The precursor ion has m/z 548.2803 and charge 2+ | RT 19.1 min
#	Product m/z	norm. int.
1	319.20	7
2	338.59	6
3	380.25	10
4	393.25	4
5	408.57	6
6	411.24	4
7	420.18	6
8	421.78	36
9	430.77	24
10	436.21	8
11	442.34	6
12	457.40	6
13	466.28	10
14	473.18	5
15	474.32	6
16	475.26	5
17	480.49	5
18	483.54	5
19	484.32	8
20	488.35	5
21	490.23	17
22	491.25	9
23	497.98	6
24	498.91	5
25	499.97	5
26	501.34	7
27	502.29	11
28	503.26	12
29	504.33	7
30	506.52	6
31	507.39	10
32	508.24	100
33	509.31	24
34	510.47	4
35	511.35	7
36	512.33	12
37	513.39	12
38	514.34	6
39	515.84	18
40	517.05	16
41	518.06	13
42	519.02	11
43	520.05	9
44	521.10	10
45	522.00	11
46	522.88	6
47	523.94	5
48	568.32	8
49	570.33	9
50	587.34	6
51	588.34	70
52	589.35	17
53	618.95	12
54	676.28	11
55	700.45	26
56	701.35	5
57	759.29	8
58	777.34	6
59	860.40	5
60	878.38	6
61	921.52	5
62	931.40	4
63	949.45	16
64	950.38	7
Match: [Formyl]-HARDPATTAK (confidence 85%); or none of these (confidence 15%)
Formula: C45H74N16O16
Calculated mass: 1094.5469 Da
Error: -0.8 ppm
Share of listed intensity explained: 45%
Cleavages seen: 6 of 9
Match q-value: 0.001
Source protein: Uncharacterized protein (TCDM_06825, V5BFQ6)
Residues: 487-496
Residues the ladder does not order: H1-R3, P5-A6
Fragment assignments: b4 = 508.24 | y6 = 588.34 | b4 isotope = 509.31 | y6 isotope = 589.35 | b4-H2O = 490.23 | b9 = 949.45 | b6 = 676.28 | y6-H2O = 570.33 | b7-H2O = 759.29 | b9 isotope = 950.38 | y3 = 319.20 | b8 = 878.38 | y4 = 420.18 | b7 = 777.34 | b5-H2O = 587.34 | y5-NH3 = 474.32 | b8-H2O = 860.40 | y5-H2O = 473.18 | b3 = 393.25 | b9-H2O = 931.40

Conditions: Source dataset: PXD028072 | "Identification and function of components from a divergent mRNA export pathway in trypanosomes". Material from Trypanosoma cruzi Dm28c was analysed. The proteins had been digested by trypsin. Instrument = LTQ Orbitrap XL ETD. The fragment scans are low resolution (about ±0.5 m/z).